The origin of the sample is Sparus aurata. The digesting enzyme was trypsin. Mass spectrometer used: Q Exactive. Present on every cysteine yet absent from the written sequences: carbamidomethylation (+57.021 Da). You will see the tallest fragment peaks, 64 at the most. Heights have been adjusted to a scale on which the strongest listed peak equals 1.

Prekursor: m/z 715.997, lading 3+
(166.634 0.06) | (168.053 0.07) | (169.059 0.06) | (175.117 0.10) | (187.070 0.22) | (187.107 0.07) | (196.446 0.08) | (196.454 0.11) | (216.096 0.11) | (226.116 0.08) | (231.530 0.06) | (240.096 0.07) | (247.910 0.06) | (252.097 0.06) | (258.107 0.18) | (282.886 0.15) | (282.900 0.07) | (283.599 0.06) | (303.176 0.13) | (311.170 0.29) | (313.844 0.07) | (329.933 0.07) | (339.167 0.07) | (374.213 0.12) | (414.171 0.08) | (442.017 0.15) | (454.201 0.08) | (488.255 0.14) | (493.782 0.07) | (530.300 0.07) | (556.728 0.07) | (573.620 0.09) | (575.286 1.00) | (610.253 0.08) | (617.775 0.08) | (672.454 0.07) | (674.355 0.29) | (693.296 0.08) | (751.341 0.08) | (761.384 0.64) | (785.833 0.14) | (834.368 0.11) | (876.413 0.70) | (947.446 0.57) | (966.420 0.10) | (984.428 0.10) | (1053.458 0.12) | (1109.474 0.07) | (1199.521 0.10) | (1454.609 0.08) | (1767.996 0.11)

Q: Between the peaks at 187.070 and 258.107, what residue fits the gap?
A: That is a gap of 71.037, so it matches alanine (A) (residue mass 71.037).

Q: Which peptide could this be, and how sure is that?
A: EGAVSSHTTNSQADSVSNAQR
Est. probability: 99%

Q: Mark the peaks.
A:
175.12  y1
303.18  y2
374.21  y3
488.26  y4
575.29  y5
674.36  y6
761.38  y7
876.41  y8
947.45  y9
187.07  b2
258.11  b3
984.43  b10
1199.52  b12
693.30  b14(2+)
169.06  b2-H2O
240.10  b3-H2O
339.17  b4-H2O
966.42  b10-H2O
1053.46  b11-H2O
1454.61  b15-H2O
187.11  int(VS)
216.10  int(TN)
454.20  int(HTTN)